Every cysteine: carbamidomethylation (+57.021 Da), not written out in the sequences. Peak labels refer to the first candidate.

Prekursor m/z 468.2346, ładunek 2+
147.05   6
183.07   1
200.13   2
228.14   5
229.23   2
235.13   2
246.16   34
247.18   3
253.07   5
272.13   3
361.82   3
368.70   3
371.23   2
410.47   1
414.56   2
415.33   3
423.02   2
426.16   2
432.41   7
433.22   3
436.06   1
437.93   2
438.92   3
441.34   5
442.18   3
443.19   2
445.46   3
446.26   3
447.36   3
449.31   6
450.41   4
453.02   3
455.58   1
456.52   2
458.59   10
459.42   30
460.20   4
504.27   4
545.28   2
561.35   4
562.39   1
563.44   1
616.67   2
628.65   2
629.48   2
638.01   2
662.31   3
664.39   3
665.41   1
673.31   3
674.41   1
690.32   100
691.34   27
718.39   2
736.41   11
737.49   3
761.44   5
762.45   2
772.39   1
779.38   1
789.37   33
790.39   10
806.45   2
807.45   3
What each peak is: {"147.05": "y1", "246.16": "y2", "432.41": "y4", "664.39": "y6", "272.13": "b2", "504.27": "b4", "561.35": "b5", "690.32": "b6", "789.37": "b7", "228.14": "y2-H2O", "415.33": "y4-NH3", "545.28": "y5-H2O", "673.31": "b6-NH3", "662.31": "a6", "459.42": "prec-H2O 2+", "562.39": "b5 M+1", "665.41": "y6 M+1", "674.41": "b6-NH3 M+1", "691.34": "b6 M+1", "790.39": "b7 M+1"}
Sequence: RDTMGEVK
Match confidence: 99%
Runners-up: n/a
Mods: none; Formula: C37H66N12O14S; Calculated monoisotopic mass: 934.4542 Da; Share of listed intensity explained: 69%; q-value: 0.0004; Source protein: Fumarate hydratase class II (fumC, P07343); Taxon: Bacillus subtilis

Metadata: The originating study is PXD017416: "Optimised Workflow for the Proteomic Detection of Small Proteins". The sample was obtained from Bacillus subtilis subsp. subtilis str. 168. Sample details: strain: 168 trp+; material: cells (intracellular proteins); extract: Lys-C digest; method: LTQ Orbitrap Elite, CID. Fragmented using CID. The fragment scans are low resolution (about ±0.5 m/z).